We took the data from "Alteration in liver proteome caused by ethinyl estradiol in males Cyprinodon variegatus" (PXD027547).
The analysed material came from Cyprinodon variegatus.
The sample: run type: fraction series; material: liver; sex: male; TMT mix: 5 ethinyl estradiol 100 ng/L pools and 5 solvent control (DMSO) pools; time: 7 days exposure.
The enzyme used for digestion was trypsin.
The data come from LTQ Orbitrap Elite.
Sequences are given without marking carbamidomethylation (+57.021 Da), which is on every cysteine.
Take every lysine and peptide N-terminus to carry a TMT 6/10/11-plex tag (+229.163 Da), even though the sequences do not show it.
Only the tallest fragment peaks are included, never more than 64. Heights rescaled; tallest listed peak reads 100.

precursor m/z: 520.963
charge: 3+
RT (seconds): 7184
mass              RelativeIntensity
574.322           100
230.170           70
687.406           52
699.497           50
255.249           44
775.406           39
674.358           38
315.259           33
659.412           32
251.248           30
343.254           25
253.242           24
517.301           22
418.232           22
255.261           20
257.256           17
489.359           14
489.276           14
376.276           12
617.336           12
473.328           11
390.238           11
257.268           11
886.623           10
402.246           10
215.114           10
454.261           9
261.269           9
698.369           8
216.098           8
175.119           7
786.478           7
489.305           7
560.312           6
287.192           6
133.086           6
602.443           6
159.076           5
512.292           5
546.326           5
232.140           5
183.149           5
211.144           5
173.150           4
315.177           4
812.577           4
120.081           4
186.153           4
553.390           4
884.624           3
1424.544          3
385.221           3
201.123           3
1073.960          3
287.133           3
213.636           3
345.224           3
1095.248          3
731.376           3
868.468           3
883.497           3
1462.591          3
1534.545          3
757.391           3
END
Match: GMVGLVTGGASGLGR - 0.99
Modified residues: only the fixed ones
Formula: C63[13C]4H118N19[15N]O20S
Intensity explained: 55%
Bonds covered: 14 of 14
Protein match: 3-hydroxyacyl-CoA dehydrogenase type-2 (A0A3Q2DZR4)
Residues: 9-23
Protein's organism: Cyprinodon variegatus
Observed mass: 1559.867 Da
Residues the ladder does not order: none
Fragment assignments:
- b4, 574.322
- tag ion, 230.170
- b5, 687.406
- y9, 775.406
- y8, 674.358
- a5, 659.412
- b3, 517.301
- b2, 418.232
- y5, 489.276
- y7, 617.336
- a2, 390.238
- y4, 402.246
- y2-NH3, 215.114
- internal-TGG, 216.098
- y1, 175.119
- b6, 786.478
- a3, 489.305
- y6, 560.312
- b1, 287.192
- internal-TG, 159.076
- a4, 546.326
- y2, 232.140
- y4-NH3, 385.221
- internal-VT, 201.123
- internal-TGGA, 287.133
- y3, 345.224
- y9-H2O, 757.391